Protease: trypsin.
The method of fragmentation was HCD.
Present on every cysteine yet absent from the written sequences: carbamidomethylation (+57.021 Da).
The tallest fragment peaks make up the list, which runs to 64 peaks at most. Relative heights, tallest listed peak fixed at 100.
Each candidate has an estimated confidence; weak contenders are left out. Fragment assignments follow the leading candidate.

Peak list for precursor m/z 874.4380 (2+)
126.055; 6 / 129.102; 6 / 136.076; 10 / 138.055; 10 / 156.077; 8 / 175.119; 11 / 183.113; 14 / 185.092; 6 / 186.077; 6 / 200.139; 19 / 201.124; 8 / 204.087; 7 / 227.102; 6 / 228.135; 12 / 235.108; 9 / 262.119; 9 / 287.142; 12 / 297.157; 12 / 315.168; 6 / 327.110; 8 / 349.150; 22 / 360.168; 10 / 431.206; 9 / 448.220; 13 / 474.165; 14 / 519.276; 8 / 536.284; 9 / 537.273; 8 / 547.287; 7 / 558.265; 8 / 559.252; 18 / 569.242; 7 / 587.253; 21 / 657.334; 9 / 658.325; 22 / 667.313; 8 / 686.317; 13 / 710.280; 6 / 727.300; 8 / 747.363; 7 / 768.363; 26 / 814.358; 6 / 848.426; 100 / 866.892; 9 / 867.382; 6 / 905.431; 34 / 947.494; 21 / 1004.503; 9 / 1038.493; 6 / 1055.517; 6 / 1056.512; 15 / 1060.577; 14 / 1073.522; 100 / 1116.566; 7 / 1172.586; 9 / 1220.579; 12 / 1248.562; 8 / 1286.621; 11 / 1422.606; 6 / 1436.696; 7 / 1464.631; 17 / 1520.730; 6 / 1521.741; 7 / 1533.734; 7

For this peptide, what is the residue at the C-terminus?
K = lysine.

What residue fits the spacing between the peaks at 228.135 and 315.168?
The residue mass of serine (S) is 87.032, which matches the gap of 87.033.

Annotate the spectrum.
519.28 = y5; 747.36 = y7; 848.43 = y8; 905.43 = y9; 1073.52 = y11; 537.27 = y11^2+; 1172.59 = y12; 1520.73 = y15; 228.14 = b2; 315.17 = b3; 1286.62 = b13; 129.10 = y1-H2O; 1055.52 = y11-H2O; 1056.51 = y11-NH3; 297.16 = b3-H2O; 558.27 = b5-H2O; 559.25 = b5-NH3; 657.33 = b6-H2O; 658.33 = b6-NH3; 200.14 = a2; 183.11 = internal SL-H2O; 201.12 = internal SL; 235.11 = internal SF; 262.12 = internal FN; 349.15 = internal SFN; 448.22 = internal VSFN; 1521.74 = y15 M+1

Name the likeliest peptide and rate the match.
1. QVSFNVPAGTNNGDSLK	0.99

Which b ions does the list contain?
b2, b3 and b13.

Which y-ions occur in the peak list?
y5, y7, y8, y9, y11, y12 and y15.